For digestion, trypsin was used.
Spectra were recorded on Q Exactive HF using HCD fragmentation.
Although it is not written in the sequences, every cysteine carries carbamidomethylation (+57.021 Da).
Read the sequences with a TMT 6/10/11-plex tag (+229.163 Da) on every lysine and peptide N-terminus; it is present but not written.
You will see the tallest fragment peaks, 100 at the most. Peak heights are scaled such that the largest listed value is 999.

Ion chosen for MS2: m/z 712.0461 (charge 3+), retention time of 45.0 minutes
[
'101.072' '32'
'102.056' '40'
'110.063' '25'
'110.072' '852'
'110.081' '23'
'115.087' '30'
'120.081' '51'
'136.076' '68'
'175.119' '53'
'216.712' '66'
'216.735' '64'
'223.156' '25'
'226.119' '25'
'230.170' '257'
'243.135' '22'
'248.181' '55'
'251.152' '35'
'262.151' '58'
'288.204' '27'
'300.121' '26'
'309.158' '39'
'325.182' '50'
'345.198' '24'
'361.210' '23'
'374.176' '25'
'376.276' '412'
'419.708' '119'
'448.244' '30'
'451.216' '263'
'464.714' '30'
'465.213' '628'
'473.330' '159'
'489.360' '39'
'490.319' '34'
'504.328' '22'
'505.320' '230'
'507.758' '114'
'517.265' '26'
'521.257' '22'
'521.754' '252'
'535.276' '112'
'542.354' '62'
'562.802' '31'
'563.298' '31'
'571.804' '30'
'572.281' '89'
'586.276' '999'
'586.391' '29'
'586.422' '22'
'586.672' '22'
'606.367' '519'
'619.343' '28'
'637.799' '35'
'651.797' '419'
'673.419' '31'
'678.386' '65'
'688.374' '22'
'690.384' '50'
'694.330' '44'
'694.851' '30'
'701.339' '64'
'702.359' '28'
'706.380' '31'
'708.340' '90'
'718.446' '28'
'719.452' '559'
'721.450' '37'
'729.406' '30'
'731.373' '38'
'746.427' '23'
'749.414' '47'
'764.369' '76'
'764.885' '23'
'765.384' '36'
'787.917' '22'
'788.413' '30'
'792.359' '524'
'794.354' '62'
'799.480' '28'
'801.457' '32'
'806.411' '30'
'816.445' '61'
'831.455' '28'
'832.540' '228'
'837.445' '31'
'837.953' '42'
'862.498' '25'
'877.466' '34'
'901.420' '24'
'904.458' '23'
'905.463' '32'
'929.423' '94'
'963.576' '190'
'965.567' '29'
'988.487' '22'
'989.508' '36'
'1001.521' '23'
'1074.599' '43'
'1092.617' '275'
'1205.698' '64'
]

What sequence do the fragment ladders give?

In neutral form, the 3+ precursor at m/z 712.0461 has a mass of 2133.116 Da.

Beginning at water plus a proton (19.018), read the y ions from the C-terminus:
y1 376.276: +357.258 = K(+229.16)
y2 505.320: +129.044 = E
y3 606.367: +101.047 = T
y4 719.452: +113.085 = L/I
y5 832.540: +113.088 = L/I
y6 963.576: +131.036 = M
y7 1092.617: +129.041 = E
y8 1205.698: +113.081 = L/I
From the final y ion to the whole peptide (MH+): 928.43 = an unresolved gap

b ions: N-terminus first, starting mass one proton (1.007):
b1 361.210: +360.203 = M with the terminal +229.16
b2 448.244: +87.034 = S
b3 535.276: +87.032 = S
b5 792.359: +257.083 = a gap that may be C(+57.02) + P, or E + Q (this step gives no order)
b6 929.423: +137.064 = H

Partial sequence: MSS{257.083}HLEMLLTEK. Each L may be isoleucine.

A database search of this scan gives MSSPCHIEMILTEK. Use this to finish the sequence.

Gap 257.083 -> PC[+57.0215] (257.083)
The whole peptide comes to 2133.104 Da, against 2133.116 measured.

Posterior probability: 0.99
Fragment assignments: y1 (376.28), y2 (505.32), y3 (606.37), y4 (719.45), y5 (832.54), y6 (963.58), y7 (1092.62), y8 (1205.70), b1 (361.21), b2 (448.24), b3 (535.28), b5 (792.36), b6 (929.42), b6^2 (465.21), b7^2 (521.75), b8^2 (586.28), b9^2 (651.80), b10^2 (708.34), b11^2 (764.89), y7-H2O (1074.60), b3-H2O (517.27), a5 (764.37), a6 (901.42), internal HI-CO (223.16), internal IE (243.14), internal HI (251.15), internal IEM (374.18), imm. E (102.06), imm. H (110.07), intact tag (230.17), b11^2 isotope (765.38)